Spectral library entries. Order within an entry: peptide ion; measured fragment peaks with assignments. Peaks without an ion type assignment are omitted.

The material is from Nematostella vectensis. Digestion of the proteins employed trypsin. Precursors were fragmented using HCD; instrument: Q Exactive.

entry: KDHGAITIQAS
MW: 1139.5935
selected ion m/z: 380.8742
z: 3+
84.045;35 imm Q-NH3, 84.082;7 imm K-NH3
86.097;100 imm L/I, 88.040;5 y1-H2O
101.072;26 imm Q, 106.051;38 y1
110.072;8 imm H, 129.067;2 int GA
159.077;6 y2-H2O, 177.088;14 y2
187.145;10 int IT-CO, 197.130;2 int IT-H2O
215.138;3 int IT, 242.149;2 int IQ
362.194;11 b7++, 400.224;1 y4-H2O
409.730;3 b8-H2O++, 418.733;2 b8++
509.248;5 b5, 622.332;5 b6
705.365;9 b7-H2O, 723.382;12 b7
836.469;2 b8
END
Probability: 99%